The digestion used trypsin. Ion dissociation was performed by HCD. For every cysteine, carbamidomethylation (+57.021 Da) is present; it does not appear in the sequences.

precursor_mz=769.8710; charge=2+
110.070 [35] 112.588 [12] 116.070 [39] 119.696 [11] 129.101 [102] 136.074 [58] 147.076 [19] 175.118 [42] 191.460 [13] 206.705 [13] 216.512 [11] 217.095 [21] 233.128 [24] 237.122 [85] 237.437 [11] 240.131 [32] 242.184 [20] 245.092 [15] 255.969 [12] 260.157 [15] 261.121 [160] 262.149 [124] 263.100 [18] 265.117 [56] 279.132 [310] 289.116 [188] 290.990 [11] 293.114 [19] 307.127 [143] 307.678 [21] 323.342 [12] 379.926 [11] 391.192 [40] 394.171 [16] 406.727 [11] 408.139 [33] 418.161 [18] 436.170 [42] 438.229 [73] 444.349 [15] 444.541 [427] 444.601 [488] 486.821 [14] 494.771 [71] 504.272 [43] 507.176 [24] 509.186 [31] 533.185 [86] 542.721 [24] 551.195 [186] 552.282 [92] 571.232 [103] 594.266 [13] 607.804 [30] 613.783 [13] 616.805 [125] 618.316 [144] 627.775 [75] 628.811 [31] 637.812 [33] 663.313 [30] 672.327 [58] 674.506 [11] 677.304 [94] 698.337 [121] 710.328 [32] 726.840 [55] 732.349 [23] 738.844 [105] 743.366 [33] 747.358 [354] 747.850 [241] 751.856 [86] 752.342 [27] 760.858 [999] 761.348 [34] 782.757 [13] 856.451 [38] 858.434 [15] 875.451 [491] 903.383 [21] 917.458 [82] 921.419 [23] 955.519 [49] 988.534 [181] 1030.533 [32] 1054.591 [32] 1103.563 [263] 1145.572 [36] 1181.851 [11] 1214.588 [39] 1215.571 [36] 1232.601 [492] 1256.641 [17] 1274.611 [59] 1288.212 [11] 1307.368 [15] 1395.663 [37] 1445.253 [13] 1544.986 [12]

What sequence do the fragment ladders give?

With m/z 769.8710 and charge 2+, the precursor has a neutral mass of 1537.727 Da.

y fragments, read from the C-terminus, starting with one water and one proton (19.018):
y1 175.118: +156.100 = R
y2 262.149: +87.031 = S
y3 391.192: +129.043 = E
y4 504.272: +113.080 = L/I
y5 618.316: +114.044 = N
y6 747.358: +129.042 = E
y7 875.451: +128.093 = K
y8 988.534: +113.083 = L/I
y9 1103.563: +115.029 = D
y10 1232.601: +129.038 = E
y11 1395.663: +163.062 = Y
Spacing between the final y ion and MH+: 143.07 = T with the terminal +42.01

b ladder from the N-terminus, baseline proton = 1.007:
b ion 307.127: +306.120 = unidentified residues
b ion 436.170: +129.043 = E
b ion 551.195: +115.025 = D
b ion 921.419: +370.224 = unidentified residues

The peptide matched here is [+42.0106]-TYEDIKENLESR; its mass is calculated as 1537.726 Da. These steps cannot tell L from I.

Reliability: very high, 99%
Annotated peaks: 175.118 (y1 +R); 262.149 (y2 +S); 391.192 (y3 +E); 504.272 (y4 +L); 618.316 (y5 +N); 747.358 (y6 +E); 875.451 (y7 +K); 438.229 (y7^2); 988.534 (y8 +I); 494.771 (y8^2); 1103.563 (y9 +D); 552.282 (y9^2); 1232.601 (y10 +E); 616.805 (y10^2); 1395.663 (y11 +Y); 698.337 (y11^2); 307.127 (b2 +[+42.0106]-TY); 436.170 (b3 +E); 551.195 (b4 +D); 921.419 (b7 +IKE); 1214.588 (y10-H2O); 1215.571 (y10-NH3); 607.804 (y10-H2O^2); 289.116 (b2-H2O); 418.161 (b3-H2O); 533.185 (b4-H2O); 116.070 (a1); 279.132 (a2); 760.858 (precursor-H2O^2); 761.348 (precursor-NH3^2); 242.184 (internal IK); 265.117 (internal YE-CO); 293.114 (internal YE); 408.139 (internal YED); 136.074 (imm(Y))